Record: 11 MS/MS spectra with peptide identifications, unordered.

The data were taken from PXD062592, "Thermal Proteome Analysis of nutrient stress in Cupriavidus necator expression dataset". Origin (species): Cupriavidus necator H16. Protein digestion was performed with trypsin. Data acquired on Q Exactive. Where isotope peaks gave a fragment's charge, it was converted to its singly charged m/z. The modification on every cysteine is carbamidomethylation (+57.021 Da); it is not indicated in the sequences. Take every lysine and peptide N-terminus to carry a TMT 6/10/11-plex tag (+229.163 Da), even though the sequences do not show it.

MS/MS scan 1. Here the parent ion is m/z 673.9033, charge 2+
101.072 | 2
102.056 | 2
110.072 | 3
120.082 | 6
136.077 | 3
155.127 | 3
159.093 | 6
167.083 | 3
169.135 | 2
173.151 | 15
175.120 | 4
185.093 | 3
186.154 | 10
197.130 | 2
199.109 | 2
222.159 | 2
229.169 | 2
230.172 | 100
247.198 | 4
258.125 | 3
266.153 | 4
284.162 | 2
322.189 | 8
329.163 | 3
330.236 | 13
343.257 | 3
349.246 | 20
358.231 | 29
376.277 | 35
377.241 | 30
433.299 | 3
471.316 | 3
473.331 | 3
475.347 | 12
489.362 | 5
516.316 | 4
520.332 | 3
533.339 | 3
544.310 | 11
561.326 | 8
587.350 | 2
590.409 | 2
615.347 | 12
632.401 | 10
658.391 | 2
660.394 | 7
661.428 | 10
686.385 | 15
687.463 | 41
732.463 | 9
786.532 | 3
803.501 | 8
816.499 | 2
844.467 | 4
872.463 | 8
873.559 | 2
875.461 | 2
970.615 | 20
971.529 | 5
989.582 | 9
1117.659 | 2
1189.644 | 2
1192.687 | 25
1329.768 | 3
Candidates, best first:
1) QWAAWVK, 0.99
Assigned peaks:
101.072 | 2 "imm Q"
102.056 | 2 "?"
110.072 | 3 "?"
120.082 | 6 "?"
136.077 | 3 "?"
155.127 | 3 "?"
159.093 | 6 "imm W"
167.083 | 3 "?"
169.135 | 2 "?"
173.151 | 15 "?"
175.120 | 4 "?"
185.093 | 3 "?"
186.154 | 10 "?"
197.130 | 2 "?"
199.109 | 2 "?"
222.159 | 2 "?"
229.169 | 2 "?"
230.172 | 100 "intact tag"
247.198 | 4 "?"
258.125 | 3 "?"
266.153 | 4 "?"
284.162 | 2 "?"
322.189 | 8 "?"
329.163 | 3 "WAA internal"
330.236 | 13 "a1"
343.257 | 3 "?"
349.246 | 20 "?"
358.231 | 29 "b1"
376.277 | 35 "y1"
377.241 | 30 "?"
433.299 | 3 "?"
471.316 | 3 "?"
473.331 | 3 "?"
475.347 | 12 "y2"
489.362 | 5 "?"
516.316 | 4 "a2"
520.332 | 3 "?"
533.339 | 3 "?"
544.310 | 11 "b2"
561.326 | 8 "?"
587.350 | 2 "a3"
590.409 | 2 "?"
615.347 | 12 "b3"
632.401 | 10 "?"
658.391 | 2 "a4"
660.394 | 7 "?"
661.428 | 10 "y3"
686.385 | 15 "b4"
687.463 | 41 "?"
732.463 | 9 "y4"
786.532 | 3 "?"
803.501 | 8 "y5"
816.499 | 2 "?"
844.467 | 4 "a5"
872.463 | 8 "b5"
873.559 | 2 "?"
875.461 | 2 "?"
970.615 | 20 "?"
971.529 | 5 "b6"
989.582 | 9 "y6"
1117.659 | 2 "?"
1189.644 | 2 "?"
1192.687 | 25 "?"
1329.768 | 3 "?"

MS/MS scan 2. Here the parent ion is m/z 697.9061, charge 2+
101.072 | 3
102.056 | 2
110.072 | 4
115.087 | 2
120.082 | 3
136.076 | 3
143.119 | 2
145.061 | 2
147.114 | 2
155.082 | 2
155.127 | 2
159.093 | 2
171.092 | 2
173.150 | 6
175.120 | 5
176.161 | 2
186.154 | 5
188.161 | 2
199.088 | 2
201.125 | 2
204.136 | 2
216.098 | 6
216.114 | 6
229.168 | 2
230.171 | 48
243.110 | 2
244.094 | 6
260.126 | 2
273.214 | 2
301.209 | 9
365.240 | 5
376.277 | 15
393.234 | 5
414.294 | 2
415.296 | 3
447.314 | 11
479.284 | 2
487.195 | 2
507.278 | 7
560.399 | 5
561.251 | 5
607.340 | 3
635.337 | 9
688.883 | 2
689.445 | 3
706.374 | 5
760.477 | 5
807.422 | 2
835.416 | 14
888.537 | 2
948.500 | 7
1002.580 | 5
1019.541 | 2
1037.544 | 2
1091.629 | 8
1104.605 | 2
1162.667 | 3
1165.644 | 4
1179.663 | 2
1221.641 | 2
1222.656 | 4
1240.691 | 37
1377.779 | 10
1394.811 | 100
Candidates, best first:
1) YNQAEIAK, 0.99
Assigned peaks:
101.072 | 3 "imm Q"
102.056 | 2 "imm E"
110.072 | 4 "?"
115.087 | 2 "?"
120.082 | 3 "?"
136.076 | 3 "imm Y"
143.119 | 2 "?"
145.061 | 2 "?"
147.114 | 2 "?"
155.082 | 2 "?"
155.127 | 2 "?"
159.093 | 2 "?"
171.092 | 2 "?"
173.150 | 6 "?"
175.120 | 5 "?"
176.161 | 2 "?"
186.154 | 5 "?"
188.161 | 2 "?"
199.088 | 2 "?"
201.125 | 2 "?"
204.136 | 2 "?"
216.098 | 6 "?"
216.114 | 6 "?"
229.168 | 2 "?"
230.171 | 48 "intact tag"
243.110 | 2 "?"
244.094 | 6 "?"
260.126 | 2 "?"
273.214 | 2 "?"
301.209 | 9 "?"
365.240 | 5 "a1"
376.277 | 15 "y1"
393.234 | 5 "b1"
414.294 | 2 "?"
415.296 | 3 "?"
447.314 | 11 "y2"
479.284 | 2 "a2"
487.195 | 2 "?"
507.278 | 7 "b2"
560.399 | 5 "y3"
561.251 | 5 "?"
607.340 | 3 "a3"
635.337 | 9 "b3"
688.883 | 2 "?"
689.445 | 3 "y4"
706.374 | 5 "b4"
760.477 | 5 "y5"
807.422 | 2 "a5"
835.416 | 14 "b5"
888.537 | 2 "y6"
948.500 | 7 "b6"
1002.580 | 5 "y7"
1019.541 | 2 "b7"
1037.544 | 2 "?"
1091.629 | 8 "?"
1104.605 | 2 "?"
1162.667 | 3 "?"
1165.644 | 4 "?"
1179.663 | 2 "?"
1221.641 | 2 "?"
1222.656 | 4 "?"
1240.691 | 37 "?"
1377.779 | 10 "?"
1394.811 | 100 "p"

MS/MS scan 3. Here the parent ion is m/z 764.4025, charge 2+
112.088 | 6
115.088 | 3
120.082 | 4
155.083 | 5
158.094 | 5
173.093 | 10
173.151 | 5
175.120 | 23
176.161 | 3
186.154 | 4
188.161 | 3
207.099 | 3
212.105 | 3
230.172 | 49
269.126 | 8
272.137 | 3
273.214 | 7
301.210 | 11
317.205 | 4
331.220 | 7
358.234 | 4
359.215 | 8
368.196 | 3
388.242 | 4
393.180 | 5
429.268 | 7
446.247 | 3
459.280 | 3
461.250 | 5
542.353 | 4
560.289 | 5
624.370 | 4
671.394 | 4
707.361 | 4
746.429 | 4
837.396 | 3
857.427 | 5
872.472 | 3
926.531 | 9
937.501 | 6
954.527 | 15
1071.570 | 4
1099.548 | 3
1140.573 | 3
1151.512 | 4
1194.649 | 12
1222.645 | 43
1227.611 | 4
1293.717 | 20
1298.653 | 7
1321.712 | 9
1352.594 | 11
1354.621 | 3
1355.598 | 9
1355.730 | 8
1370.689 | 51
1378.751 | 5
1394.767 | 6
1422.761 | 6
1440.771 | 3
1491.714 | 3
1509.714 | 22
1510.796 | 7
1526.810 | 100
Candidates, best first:
1) AQLESNQAGARPG, 0.90
Assigned peaks:
112.088 | 6 "imm R-NH3"
115.088 | 3 "?"
120.082 | 4 "?"
155.083 | 5 "y2-H2O"
158.094 | 5 "?"
173.093 | 10 "y2"
173.151 | 5 "?"
175.120 | 23 "?"
176.161 | 3 "?"
186.154 | 4 "?"
188.161 | 3 "?"
207.099 | 3 "?"
212.105 | 3 "?"
230.172 | 49 "intact tag"
269.126 | 8 "?"
272.137 | 3 "?"
273.214 | 7 "a1"
301.210 | 11 "b1"
317.205 | 4 "?"
331.220 | 7 "?"
358.234 | 4 "?"
359.215 | 8 "?"
368.196 | 3 "?"
388.242 | 4 "?"
393.180 | 5 "?"
429.268 | 7 "b2"
446.247 | 3 "?"
459.280 | 3 "?"
461.250 | 5 "?"
542.353 | 4 "b3"
560.289 | 5 "?"
624.370 | 4 "?"
671.394 | 4 "b4"
707.361 | 4 "?"
746.429 | 4 "?"
837.396 | 3 "?"
857.427 | 5 "y9"
872.472 | 3 "b6"
926.531 | 9 "?"
937.501 | 6 "?"
954.527 | 15 "?"
1071.570 | 4 "b8"
1099.548 | 3 "y11"
1140.573 | 3 "?"
1151.512 | 4 "?"
1194.649 | 12 "?"
1222.645 | 43 "?"
1227.611 | 4 "y12"
1293.717 | 20 "?"
1298.653 | 7 "?"
1321.712 | 9 "?"
1352.594 | 11 "?"
1354.621 | 3 "?"
1355.598 | 9 "?"
1355.730 | 8 "b11"
1370.689 | 51 "?"
1378.751 | 5 "?"
1394.767 | 6 "?"
1422.761 | 6 "?"
1440.771 | 3 "?"
1491.714 | 3 "?"
1509.714 | 22 "?"
1510.796 | 7 "?"
1526.810 | 100 "?"

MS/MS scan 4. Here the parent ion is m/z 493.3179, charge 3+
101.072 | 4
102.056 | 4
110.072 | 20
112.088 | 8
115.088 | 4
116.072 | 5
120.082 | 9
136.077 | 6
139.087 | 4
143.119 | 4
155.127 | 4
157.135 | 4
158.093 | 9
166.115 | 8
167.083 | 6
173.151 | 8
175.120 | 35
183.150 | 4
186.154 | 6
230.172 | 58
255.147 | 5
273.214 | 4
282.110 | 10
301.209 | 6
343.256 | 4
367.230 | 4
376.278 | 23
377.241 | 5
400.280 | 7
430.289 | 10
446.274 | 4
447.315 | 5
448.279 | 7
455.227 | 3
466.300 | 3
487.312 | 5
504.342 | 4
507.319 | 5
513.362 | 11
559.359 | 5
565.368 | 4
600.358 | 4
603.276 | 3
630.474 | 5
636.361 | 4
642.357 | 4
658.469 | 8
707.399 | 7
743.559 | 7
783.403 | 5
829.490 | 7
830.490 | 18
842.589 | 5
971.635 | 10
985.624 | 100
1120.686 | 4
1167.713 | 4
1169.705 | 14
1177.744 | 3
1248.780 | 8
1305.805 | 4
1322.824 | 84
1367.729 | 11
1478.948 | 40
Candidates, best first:
1) AKIAEMK, 0.90
Assigned peaks:
101.072 | 4 "?"
102.056 | 4 "imm E"
110.072 | 20 "?"
112.088 | 8 "?"
115.088 | 4 "?"
116.072 | 5 "?"
120.082 | 9 "?"
136.077 | 6 "?"
139.087 | 4 "?"
143.119 | 4 "?"
155.127 | 4 "?"
157.135 | 4 "?"
158.093 | 9 "?"
166.115 | 8 "?"
167.083 | 6 "?"
173.151 | 8 "?"
175.120 | 35 "?"
183.150 | 4 "?"
186.154 | 6 "?"
230.172 | 58 "intact tag"
255.147 | 5 "?"
273.214 | 4 "a1"
282.110 | 10 "?"
301.209 | 6 "b1"
343.256 | 4 "?"
367.230 | 4 "?"
376.278 | 23 "y1"
377.241 | 5 "?"
400.280 | 7 "?"
430.289 | 10 "?"
446.274 | 4 "?"
447.315 | 5 "?"
448.279 | 7 "?"
455.227 | 3 "?"
466.300 | 3 "?"
487.312 | 5 "p-H2O 3+"
504.342 | 4 "?"
507.319 | 5 "y2"
513.362 | 11 "?"
559.359 | 5 "?"
565.368 | 4 "?"
600.358 | 4 "?"
603.276 | 3 "?"
630.474 | 5 "a2"
636.361 | 4 "y3"
642.357 | 4 "?"
658.469 | 8 "b2"
707.399 | 7 "y4"
743.559 | 7 "a3"
783.403 | 5 "?"
829.490 | 7 "?"
830.490 | 18 "?"
842.589 | 5 "b4"
971.635 | 10 "b5"
985.624 | 100 "?"
1120.686 | 4 "?"
1167.713 | 4 "?"
1169.705 | 14 "?"
1177.744 | 3 "y6"
1248.780 | 8 "?"
1305.805 | 4 "?"
1322.824 | 84 "?"
1367.729 | 11 "?"
1478.948 | 40 "?"

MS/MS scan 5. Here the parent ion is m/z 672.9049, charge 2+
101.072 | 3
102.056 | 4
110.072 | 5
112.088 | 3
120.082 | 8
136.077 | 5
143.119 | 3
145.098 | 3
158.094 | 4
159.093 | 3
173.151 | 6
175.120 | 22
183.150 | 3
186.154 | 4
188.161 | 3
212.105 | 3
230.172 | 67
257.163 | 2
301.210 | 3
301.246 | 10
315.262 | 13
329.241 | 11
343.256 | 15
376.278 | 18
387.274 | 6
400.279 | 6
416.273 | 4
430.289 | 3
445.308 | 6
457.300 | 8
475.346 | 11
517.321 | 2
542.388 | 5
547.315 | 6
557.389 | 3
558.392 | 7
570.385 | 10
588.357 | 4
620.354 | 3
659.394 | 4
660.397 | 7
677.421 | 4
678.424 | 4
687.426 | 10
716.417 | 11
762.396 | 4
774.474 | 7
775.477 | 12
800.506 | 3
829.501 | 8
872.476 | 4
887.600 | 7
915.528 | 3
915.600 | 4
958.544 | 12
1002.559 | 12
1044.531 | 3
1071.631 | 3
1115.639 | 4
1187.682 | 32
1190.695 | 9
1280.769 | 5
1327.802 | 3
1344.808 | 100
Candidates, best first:
1) LSSAAGLELVR, 0.99
Assigned peaks:
101.072 | 3 "?"
102.056 | 4 "imm E"
110.072 | 5 "?"
112.088 | 3 "imm R-NH3"
120.082 | 8 "?"
136.077 | 5 "?"
143.119 | 3 "?"
145.098 | 3 "?"
158.094 | 4 "y1-NH3"
159.093 | 3 "?"
173.151 | 6 "?"
175.120 | 22 "y1"
183.150 | 3 "?"
186.154 | 4 "?"
188.161 | 3 "?"
212.105 | 3 "?"
230.172 | 67 "intact tag"
257.163 | 2 "y2-NH3"
301.210 | 3 "?"
301.246 | 10 "?"
315.262 | 13 "a1"
329.241 | 11 "?"
343.256 | 15 "b1"
376.278 | 18 "?"
387.274 | 6 "y3"
400.279 | 6 "?"
416.273 | 4 "?"
430.289 | 3 "b2"
445.308 | 6 "?"
457.300 | 8 "?"
475.346 | 11 "?"
517.321 | 2 "b3"
542.388 | 5 "?"
547.315 | 6 "?"
557.389 | 3 "?"
558.392 | 7 "?"
570.385 | 10 "?"
588.357 | 4 "b4"
620.354 | 3 "?"
659.394 | 4 "b5"
660.397 | 7 "?"
677.421 | 4 "?"
678.424 | 4 "?"
687.426 | 10 "?"
716.417 | 11 "b6"
762.396 | 4 "?"
774.474 | 7 "?"
775.477 | 12 "?"
800.506 | 3 "?"
829.501 | 8 "b7"
872.476 | 4 "?"
887.600 | 7 "?"
915.528 | 3 "y9"
915.600 | 4 "?"
958.544 | 12 "b8"
1002.559 | 12 "y10"
1044.531 | 3 "?"
1071.631 | 3 "b9"
1115.639 | 4 "?"
1187.682 | 32 "?"
1190.695 | 9 "?"
1280.769 | 5 "?"
1327.802 | 3 "?"
1344.808 | 100 "p"

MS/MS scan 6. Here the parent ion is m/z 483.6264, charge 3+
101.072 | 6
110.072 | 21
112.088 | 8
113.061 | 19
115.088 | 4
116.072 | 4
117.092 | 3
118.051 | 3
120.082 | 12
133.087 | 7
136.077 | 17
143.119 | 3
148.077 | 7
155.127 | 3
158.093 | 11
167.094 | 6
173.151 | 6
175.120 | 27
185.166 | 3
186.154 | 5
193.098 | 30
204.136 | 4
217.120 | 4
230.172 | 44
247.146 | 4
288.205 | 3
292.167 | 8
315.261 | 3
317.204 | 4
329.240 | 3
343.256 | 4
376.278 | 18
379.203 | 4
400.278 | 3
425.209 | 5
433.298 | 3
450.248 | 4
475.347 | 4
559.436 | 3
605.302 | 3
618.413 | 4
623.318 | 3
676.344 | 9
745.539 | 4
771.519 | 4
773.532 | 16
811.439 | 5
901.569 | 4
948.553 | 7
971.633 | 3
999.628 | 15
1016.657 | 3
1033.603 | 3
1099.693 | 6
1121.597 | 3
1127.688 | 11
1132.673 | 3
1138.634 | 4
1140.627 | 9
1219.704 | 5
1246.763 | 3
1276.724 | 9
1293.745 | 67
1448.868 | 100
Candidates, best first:
1) SVKPEQFR, 0.99
Assigned peaks:
101.072 | 6 "imm Q"
110.072 | 21 "?"
112.088 | 8 "imm R-NH3"
113.061 | 19 "?"
115.088 | 4 "?"
116.072 | 4 "?"
117.092 | 3 "?"
118.051 | 3 "?"
120.082 | 12 "imm F"
133.087 | 7 "?"
136.077 | 17 "?"
143.119 | 3 "?"
148.077 | 7 "?"
155.127 | 3 "?"
158.093 | 11 "y1-NH3"
167.094 | 6 "?"
173.151 | 6 "?"
175.120 | 27 "y1"
185.166 | 3 "?"
186.154 | 5 "?"
193.098 | 30 "?"
204.136 | 4 "?"
217.120 | 4 "?"
230.172 | 44 "intact tag"
247.146 | 4 "?"
288.205 | 3 "?"
292.167 | 8 "?"
315.261 | 3 "?"
317.204 | 4 "b1"
329.240 | 3 "?"
343.256 | 4 "?"
376.278 | 18 "?"
379.203 | 4 "?"
400.278 | 3 "?"
425.209 | 5 "?"
433.298 | 3 "?"
450.248 | 4 "y3"
475.347 | 4 "?"
559.436 | 3 "?"
605.302 | 3 "?"
618.413 | 4 "?"
623.318 | 3 "?"
676.344 | 9 "y5"
745.539 | 4 "a3"
771.519 | 4 "?"
773.532 | 16 "b3"
811.439 | 5 "?"
901.569 | 4 "?"
948.553 | 7 "?"
971.633 | 3 "a5"
999.628 | 15 "b5"
1016.657 | 3 "?"
1033.603 | 3 "y6"
1099.693 | 6 "a6"
1121.597 | 3 "?"
1127.688 | 11 "b6"
1132.673 | 3 "y7"
1138.634 | 4 "?"
1140.627 | 9 "?"
1219.704 | 5 "?"
1246.763 | 3 "?"
1276.724 | 9 "?"
1293.745 | 67 "?"
1448.868 | 100 "p"

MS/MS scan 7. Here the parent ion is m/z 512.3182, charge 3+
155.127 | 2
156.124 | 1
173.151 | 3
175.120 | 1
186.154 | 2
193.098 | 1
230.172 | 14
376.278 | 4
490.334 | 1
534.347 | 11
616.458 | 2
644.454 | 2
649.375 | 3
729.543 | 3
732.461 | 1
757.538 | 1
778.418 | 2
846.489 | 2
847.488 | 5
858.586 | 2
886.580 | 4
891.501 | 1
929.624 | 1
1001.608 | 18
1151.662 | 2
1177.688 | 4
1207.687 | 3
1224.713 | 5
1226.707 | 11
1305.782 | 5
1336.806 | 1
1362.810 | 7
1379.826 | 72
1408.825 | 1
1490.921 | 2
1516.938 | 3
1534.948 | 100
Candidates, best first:
1) GKLEDGTK, 0.99
Assigned peaks:
155.127 | 2 "?"
156.124 | 1 "?"
173.151 | 3 "?"
175.120 | 1 "?"
186.154 | 2 "?"
193.098 | 1 "?"
230.172 | 14 "intact tag"
376.278 | 4 "y1"
490.334 | 1 "?"
534.347 | 11 "y3"
616.458 | 2 "a2"
644.454 | 2 "b2"
649.375 | 3 "y4"
729.543 | 3 "a3"
732.461 | 1 "?"
757.538 | 1 "b3"
778.418 | 2 "y5"
846.489 | 2 "?"
847.488 | 5 "?"
858.586 | 2 "a4"
886.580 | 4 "b4"
891.501 | 1 "y6"
929.624 | 1 "?"
1001.608 | 18 "b5"
1151.662 | 2 "?"
1177.688 | 4 "?"
1207.687 | 3 "?"
1224.713 | 5 "?"
1226.707 | 11 "?"
1305.782 | 5 "?"
1336.806 | 1 "?"
1362.810 | 7 "?"
1379.826 | 72 "?"
1408.825 | 1 "?"
1490.921 | 2 "?"
1516.938 | 3 "?"
1534.948 | 100 "p"

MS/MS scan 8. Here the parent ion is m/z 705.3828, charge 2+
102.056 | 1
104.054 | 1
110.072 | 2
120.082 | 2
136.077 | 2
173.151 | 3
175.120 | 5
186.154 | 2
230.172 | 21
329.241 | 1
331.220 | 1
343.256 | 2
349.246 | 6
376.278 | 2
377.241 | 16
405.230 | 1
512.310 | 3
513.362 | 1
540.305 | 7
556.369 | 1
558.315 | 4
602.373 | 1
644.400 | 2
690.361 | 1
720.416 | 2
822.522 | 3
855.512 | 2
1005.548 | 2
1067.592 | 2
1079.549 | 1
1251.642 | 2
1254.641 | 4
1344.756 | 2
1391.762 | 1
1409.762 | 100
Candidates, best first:
1) TLFEVGEMVR, 0.90
Assigned peaks:
102.056 | 1 "imm E"
104.054 | 1 "imm M"
110.072 | 2 "?"
120.082 | 2 "imm F"
136.077 | 2 "?"
173.151 | 3 "?"
175.120 | 5 "y1"
186.154 | 2 "?"
230.172 | 21 "intact tag"
329.241 | 1 "?"
331.220 | 1 "b1"
343.256 | 2 "?"
349.246 | 6 "?"
376.278 | 2 "?"
377.241 | 16 "?"
405.230 | 1 "y3"
512.310 | 3 "?"
513.362 | 1 "?"
540.305 | 7 "?"
556.369 | 1 "?"
558.315 | 4 "?"
602.373 | 1 "?"
644.400 | 2 "?"
690.361 | 1 "y6"
720.416 | 2 "b4"
822.522 | 3 "?"
855.512 | 2 "?"
1005.548 | 2 "b7"
1067.592 | 2 "?"
1079.549 | 1 "y9"
1251.642 | 2 "?"
1254.641 | 4 "?"
1344.756 | 2 "?"
1391.762 | 1 "?"
1409.762 | 100 "p"

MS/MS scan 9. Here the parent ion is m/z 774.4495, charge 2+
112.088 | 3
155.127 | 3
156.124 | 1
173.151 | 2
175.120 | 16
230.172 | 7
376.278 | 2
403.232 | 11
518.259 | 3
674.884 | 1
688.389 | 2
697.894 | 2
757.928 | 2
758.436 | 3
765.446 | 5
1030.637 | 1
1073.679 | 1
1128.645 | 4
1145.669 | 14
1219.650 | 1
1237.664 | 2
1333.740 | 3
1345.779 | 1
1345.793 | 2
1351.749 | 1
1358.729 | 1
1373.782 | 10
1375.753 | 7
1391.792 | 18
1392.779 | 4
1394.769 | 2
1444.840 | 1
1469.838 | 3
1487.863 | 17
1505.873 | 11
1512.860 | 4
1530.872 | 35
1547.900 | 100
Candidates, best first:
1) GTKREDVER, 0.90
Assigned peaks:
112.088 | 3 "imm R-NH3"
155.127 | 3 "?"
156.124 | 1 "?"
173.151 | 2 "?"
175.120 | 16 "y1"
230.172 | 7 "intact tag"
376.278 | 2 "?"
403.232 | 11 "y3"
518.259 | 3 "y4"
674.884 | 1 "?"
688.389 | 2 "?"
697.894 | 2 "?"
757.928 | 2 "?"
758.436 | 3 "KRED internal"
765.446 | 5 "p-H2O 2+"
1030.637 | 1 "b5"
1073.679 | 1 "?"
1128.645 | 4 "b6-NH3"
1145.669 | 14 "b6"
1219.650 | 1 "?"
1237.664 | 2 "?"
1333.740 | 3 "?"
1345.779 | 1 "?"
1345.793 | 2 "a8"
1351.749 | 1 "?"
1358.729 | 1 "?"
1373.782 | 10 "b8"
1375.753 | 7 "?"
1391.792 | 18 "?"
1392.779 | 4 "?"
1394.769 | 2 "?"
1444.840 | 1 "?"
1469.838 | 3 "?"
1487.863 | 17 "?"
1505.873 | 11 "?"
1512.860 | 4 "?"
1530.872 | 35 "?"
1547.900 | 100 "p"

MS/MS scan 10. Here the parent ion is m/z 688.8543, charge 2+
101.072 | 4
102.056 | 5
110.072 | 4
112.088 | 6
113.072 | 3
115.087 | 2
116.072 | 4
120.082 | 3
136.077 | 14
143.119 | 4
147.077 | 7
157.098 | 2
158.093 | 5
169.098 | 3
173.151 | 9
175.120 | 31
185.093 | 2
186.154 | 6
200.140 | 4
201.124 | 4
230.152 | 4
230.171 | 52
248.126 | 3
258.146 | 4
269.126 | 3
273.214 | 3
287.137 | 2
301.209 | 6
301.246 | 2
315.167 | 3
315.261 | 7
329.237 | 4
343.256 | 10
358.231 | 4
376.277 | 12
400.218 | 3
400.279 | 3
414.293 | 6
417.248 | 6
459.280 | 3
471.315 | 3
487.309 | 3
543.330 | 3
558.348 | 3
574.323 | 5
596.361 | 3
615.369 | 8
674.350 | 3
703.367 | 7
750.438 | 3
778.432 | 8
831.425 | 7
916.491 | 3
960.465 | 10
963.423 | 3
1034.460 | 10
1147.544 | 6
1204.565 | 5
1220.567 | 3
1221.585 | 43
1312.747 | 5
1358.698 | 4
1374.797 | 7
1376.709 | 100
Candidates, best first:
1) LACEQELER, 0.99
Assigned peaks:
101.072 | 4 "imm Q"
102.056 | 5 "imm E"
110.072 | 4 "?"
112.088 | 6 "imm R-NH3"
113.072 | 3 "?"
115.087 | 2 "?"
116.072 | 4 "?"
120.082 | 3 "?"
136.077 | 14 "?"
143.119 | 4 "?"
147.077 | 7 "?"
157.098 | 2 "?"
158.093 | 5 "y1-NH3"
169.098 | 3 "?"
173.151 | 9 "?"
175.120 | 31 "y1"
185.093 | 2 "?"
186.154 | 6 "?"
200.140 | 4 "?"
201.124 | 4 "?"
230.152 | 4 "?"
230.171 | 52 "intact tag"
248.126 | 3 "?"
258.146 | 4 "?"
269.126 | 3 "?"
273.214 | 3 "?"
287.137 | 2 "y2-NH3"
301.209 | 6 "?"
301.246 | 2 "?"
315.167 | 3 "?"
315.261 | 7 "a1"
329.237 | 4 "?"
343.256 | 10 "b1"
358.231 | 4 "?"
376.277 | 12 "?"
400.218 | 3 "y3-NH3"
400.279 | 3 "?"
414.293 | 6 "b2"
417.248 | 6 "y3"
459.280 | 3 "?"
471.315 | 3 "?"
487.309 | 3 "?"
543.330 | 3 "?"
558.348 | 3 "?"
574.323 | 5 "b3"
596.361 | 3 "?"
615.369 | 8 "?"
674.350 | 3 "y5"
703.367 | 7 "b4"
750.438 | 3 "?"
778.432 | 8 "?"
831.425 | 7 "b5"
916.491 | 3 "?"
960.465 | 10 "b6"
963.423 | 3 "y7"
1034.460 | 10 "y8"
1147.544 | 6 "?"
1204.565 | 5 "?"
1220.567 | 3 "?"
1221.585 | 43 "?"
1312.747 | 5 "?"
1358.698 | 4 "?"
1374.797 | 7 "?"
1376.709 | 100 "p"

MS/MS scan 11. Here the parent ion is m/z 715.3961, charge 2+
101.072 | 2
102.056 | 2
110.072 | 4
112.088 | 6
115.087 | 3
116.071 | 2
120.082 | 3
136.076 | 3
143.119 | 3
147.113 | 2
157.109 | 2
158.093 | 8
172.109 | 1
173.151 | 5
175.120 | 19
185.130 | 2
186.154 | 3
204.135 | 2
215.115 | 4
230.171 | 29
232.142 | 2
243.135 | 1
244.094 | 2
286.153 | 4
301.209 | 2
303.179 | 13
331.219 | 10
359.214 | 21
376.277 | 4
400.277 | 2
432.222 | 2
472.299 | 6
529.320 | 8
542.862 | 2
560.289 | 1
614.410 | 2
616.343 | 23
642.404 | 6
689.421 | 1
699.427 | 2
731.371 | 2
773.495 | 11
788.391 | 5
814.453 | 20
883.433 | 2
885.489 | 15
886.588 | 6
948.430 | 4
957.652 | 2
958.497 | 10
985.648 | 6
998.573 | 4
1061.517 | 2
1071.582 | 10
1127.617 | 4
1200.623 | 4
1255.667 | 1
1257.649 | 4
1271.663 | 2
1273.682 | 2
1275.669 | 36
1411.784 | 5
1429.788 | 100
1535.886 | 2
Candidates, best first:
1) EIGLGDAIEAGR, 0.99
Assigned peaks:
101.072 | 2 "?"
102.056 | 2 "imm E"
110.072 | 4 "?"
112.088 | 6 "imm R-NH3"
115.087 | 3 "?"
116.071 | 2 "?"
120.082 | 3 "?"
136.076 | 3 "?"
143.119 | 3 "?"
147.113 | 2 "?"
157.109 | 2 "y1-H2O"
158.093 | 8 "y1-NH3"
172.109 | 1 "?"
173.151 | 5 "?"
175.120 | 19 "y1"
185.130 | 2 "AI internal"
186.154 | 3 "?"
204.135 | 2 "?"
215.115 | 4 "y2-NH3"
230.171 | 29 "intact tag"
232.142 | 2 "y2"
243.135 | 1 "IE internal"
244.094 | 2 "GDA internal"
286.153 | 4 "y3-NH3"
301.209 | 2 "?"
303.179 | 13 "y3"
331.219 | 10 "a1"
359.214 | 21 "b1"
376.277 | 4 "?"
400.277 | 2 "?"
432.222 | 2 "y4"
472.299 | 6 "b2"
529.320 | 8 "b3"
542.862 | 2 "?"
560.289 | 1 "?"
614.410 | 2 "a4"
616.343 | 23 "y6"
642.404 | 6 "b4"
689.421 | 1 "?"
699.427 | 2 "b5"
731.371 | 2 "y7"
773.495 | 11 "?"
788.391 | 5 "y8"
814.453 | 20 "b6"
883.433 | 2 "?"
885.489 | 15 "b7"
886.588 | 6 "?"
948.430 | 4 "?"
957.652 | 2 "?"
958.497 | 10 "y10"
985.648 | 6 "?"
998.573 | 4 "b8"
1061.517 | 2 "?"
1071.582 | 10 "y11"
1127.617 | 4 "b9"
1200.623 | 4 "?"
1255.667 | 1 "b11"
1257.649 | 4 "?"
1271.663 | 2 "?"
1273.682 | 2 "?"
1275.669 | 36 "?"
1411.784 | 5 "?"
1429.788 | 100 "p"
1535.886 | 2 "?"